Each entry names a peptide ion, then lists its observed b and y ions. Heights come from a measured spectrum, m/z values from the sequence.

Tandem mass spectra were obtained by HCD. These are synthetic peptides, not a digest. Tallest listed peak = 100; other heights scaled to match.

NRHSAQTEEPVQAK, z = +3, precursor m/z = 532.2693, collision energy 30
[147.113, 11] [y1]
[204.609, 3] [b3^2+]
[218.150, 16] [y2]
[248.125, 26] [b4^2+]
[271.151, 4] [b2]
[271.668, 22] [y5^2+]
[283.643, 24] [b5^2+]
[346.208, 15] [y3]
[347.673, 90] [b6^2+]
[398.196, 29] [b7^2+]
[408.210, 25] [b3]
[445.277, 5] [y4]
[462.718, 37] [b8^2+]
[495.242, 10] [b4]
[515.264, 3] [y9^2+]
[527.239, 43] [b9^2+]
[542.330, 100] [y5]
[566.279, 63] [b5]
[575.765, 12] [b10^2+]
[625.300, 10] [b11^2+]
[671.372, 37] [y6]
[689.329, 4] [b12^2+]
[694.338, 26] [b6]
[795.386, 4] [b7]
[800.415, 39] [y7]
[901.463, 50] [y8]
[924.428, 4] [b8]
[1029.521, 4] [y9]
[1053.471, 5] [b9]

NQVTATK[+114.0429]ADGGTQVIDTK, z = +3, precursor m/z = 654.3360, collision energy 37
[147.113, 24] [y1]
[243.109, 100] [b2]
[248.160, 78] [y2]
[342.177, 30] [b3]
[363.187, 49] [y3]
[443.225, 14] [b4]
[476.271, 43] [y4]
[575.340, 28] [y5]
[579.281, 3] [b11^2+]
[673.849, 7] [y12^2+]
[703.398, 11] [y6]
[724.373, 5] [y13^2+]
[804.446, 8] [y7]
[861.468, 13] [y8]
[918.489, 45] [y9]
[1033.516, 42] [y10]
[1104.553, 45] [y11]

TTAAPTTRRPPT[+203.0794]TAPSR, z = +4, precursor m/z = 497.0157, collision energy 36
[203.103, 6] [b2]
[515.264, 1] [y8^2+]
[527.294, 8] [b10^2+]
[547.629, 13] [y13^3+]
[571.308, 21] [y14^3+]
[594.987, 100] [y15^3+]
[628.669, 36] [y16^3+]
[813.926, 2] [b14^2+]
[820.939, 1] [y13^2+]
[1029.521, 2] [y8]

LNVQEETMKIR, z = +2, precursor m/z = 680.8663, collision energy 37
[175.119, 34] [y1]
[228.134, 100] [b2]
[288.203, 10] [y2]
[327.203, 15] [b3]
[416.298, 10] [y3]
[547.338, 7] [y4]
[567.303, 5] [y9^2+]
[648.386, 30] [y5]
[777.429, 34] [y6]
[906.471, 64] [y7]
[1034.530, 61] [y8]
[1133.598, 32] [y9]
[1247.641, 5] [y10]

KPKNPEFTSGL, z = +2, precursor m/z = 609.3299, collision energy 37
[132.102, 94] [y1]
[189.123, 100] [y2]
[226.155, 46] [b2]
[276.155, 39] [y3]
[347.698, 8] [b6^2+]
[354.250, 13] [b3]
[377.203, 10] [y4]
[421.232, 9] [b7^2+]
[468.293, 16] [b4]
[694.388, 38] [b6]
[750.367, 15] [y7]
[841.457, 46] [b7]
[942.504, 39] [b8]
[1029.536, 20] [b9]
[1086.558, 26] [b10]
[1089.557, 16] [y10]

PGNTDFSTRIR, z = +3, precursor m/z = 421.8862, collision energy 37
[155.081, 28] [b2]
[175.119, 75] [y1]
[269.124, 6] [b3]
[273.180, 2] [y4^2+]
[288.203, 13] [y2]
[316.696, 7] [y5^2+]
[390.230, 100] [y6^2+]
[444.304, 2] [y3]
[447.743, 10] [y7^2+]
[485.199, 2] [b5]
[498.267, 10] [y8^2+]
[545.352, 6] [y4]
[555.289, 10] [y9^2+]
[583.799, 50] [y10^2+]
[632.384, 9] [y5]
[779.452, 6] [y6]
[894.479, 5] [y7]
[995.527, 2] [y8]

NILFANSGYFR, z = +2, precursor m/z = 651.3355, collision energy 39
[175.119, 54] [y1]
[228.134, 98] [b2]
[322.187, 11] [y2]
[341.218, 30] [b3]
[485.251, 6] [y3]
[542.272, 16] [y4]
[629.304, 22] [y5]
[743.347, 34] [y6]
[814.384, 78] [y7]
[961.453, 100] [y8]
[1074.537, 78] [y9]

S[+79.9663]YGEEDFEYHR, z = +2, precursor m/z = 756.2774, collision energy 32
[175.119, 50] [y1]
[312.178, 37] [y2]
[331.069, 10] [b2]
[376.180, 4] [y5^2+]
[388.090, 6] [b3]
[433.693, 4] [y6^2+]
[475.241, 60] [y3]
[498.215, 7] [y7^2+]
[562.736, 9] [y8^2+]
[591.247, 29] [y9^2+]
[604.284, 43] [y4]
[672.778, 8] [y10^2+]
[751.352, 88] [y5]
[866.379, 89] [y6]
[995.422, 92] [y7]
[1124.464, 100] [y8]
[1181.486, 69] [y9]
[1344.549, 7] [y10]

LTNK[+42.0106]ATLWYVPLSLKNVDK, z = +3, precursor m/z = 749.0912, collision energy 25
[147.113, 4] [y1]
[215.139, 12] [b2]
[485.771, 10] [b8^2+]
[499.287, 15] [b4]
[507.303, 54] [y9^2+]
[556.837, 13] [y10^2+]
[567.303, 17] [b9^2+]
[570.325, 5] [b5]
[603.346, 2] [y5]
[638.369, 9] [y11^2+]
[731.409, 32] [y12^2+]
[784.456, 10] [b7]
[787.951, 8] [y13^2+]
[803.462, 8] [y7]
[838.475, 32] [y14^2+]
[873.993, 49] [y15^2+]
[916.546, 3] [y8]
[959.046, 17] [y16^2+]
[970.536, 23] [b8]
[1013.599, 100] [y9]
[1016.067, 38] [y17^2+]
[1066.591, 8] [y18^2+]
[1112.667, 10] [y10]
[1133.599, 11] [b9]
[1232.667, 4] [b10]
[1275.731, 9] [y11]

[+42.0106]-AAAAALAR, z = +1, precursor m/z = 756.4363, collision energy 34
[175.119, 48] [y1]
[185.092, 7] [b2]
[246.156, 5] [y2]
[256.129, 27] [b3]
[327.166, 70] [b4]
[359.240, 4] [y3]
[398.203, 100] [b5]
[430.277, 3] [y4]
[501.314, 2] [y5]
[511.287, 27] [b6]
[572.352, 1] [y6]
[582.325, 5] [b7]
[643.389, 2] [y7]

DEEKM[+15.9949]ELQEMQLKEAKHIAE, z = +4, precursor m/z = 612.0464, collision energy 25
[148.060, 19] [y1]
[219.098, 7] [y2]
[245.077, 30] [b2]
[374.119, 4] [b3]
[389.650, 11] [b6^2+]
[446.192, 11] [b7^2+]
[469.241, 7] [y4]
[502.214, 7] [b4]
[510.221, 11] [b8^2+]
[518.936, 7] [y13^3+]
[649.350, 26] [y11^2+]
[691.355, 22] [y17^3+]
[713.872, 74] [y12^2+]
[734.370, 70] [y18^3+]
[743.029, 7] [b18^3+]
[766.708, 15] [b19^3+]
[777.384, 4] [y19^3+]
[777.901, 100] [y13^2+]
[778.292, 33] [b6]
[834.443, 7] [y14^2+]
[891.376, 11] [b7]